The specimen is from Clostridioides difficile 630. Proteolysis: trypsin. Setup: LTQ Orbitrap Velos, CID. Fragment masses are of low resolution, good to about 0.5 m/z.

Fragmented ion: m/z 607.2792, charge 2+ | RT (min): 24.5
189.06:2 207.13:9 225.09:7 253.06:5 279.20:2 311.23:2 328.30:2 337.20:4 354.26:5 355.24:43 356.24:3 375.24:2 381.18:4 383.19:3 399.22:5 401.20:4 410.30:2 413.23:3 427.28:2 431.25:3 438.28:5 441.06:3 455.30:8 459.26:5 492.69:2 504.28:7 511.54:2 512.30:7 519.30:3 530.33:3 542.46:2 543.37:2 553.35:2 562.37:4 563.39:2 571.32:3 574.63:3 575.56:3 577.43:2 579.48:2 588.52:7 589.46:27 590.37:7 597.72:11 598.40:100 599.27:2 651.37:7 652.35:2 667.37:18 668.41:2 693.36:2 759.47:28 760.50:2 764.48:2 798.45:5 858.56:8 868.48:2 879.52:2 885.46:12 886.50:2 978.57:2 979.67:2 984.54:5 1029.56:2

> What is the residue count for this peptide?
Peptide length = 10 residues.

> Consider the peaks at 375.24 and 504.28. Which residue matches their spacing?
Gap: 129.04 | Match: glutamate (E) | Residue mass: 129.04

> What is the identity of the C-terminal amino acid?
Lysine, K.

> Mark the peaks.
y3 375.24 | y4 504.28 | y5 667.37 | y6 798.45 | y7 885.46 | y8 984.54 | b3-H2O 311.23 | b4-NH3 399.22 | b5-NH3 530.33 | b6-NH3 693.36 | a5 519.30 | parent-H2O 2+ 598.40 | y5 13C 668.41 | y7 13C 886.50

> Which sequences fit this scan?
QTVSMYENNK
Conf.: 99%

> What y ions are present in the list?
y3, y4, y5, y6, y7 and y8.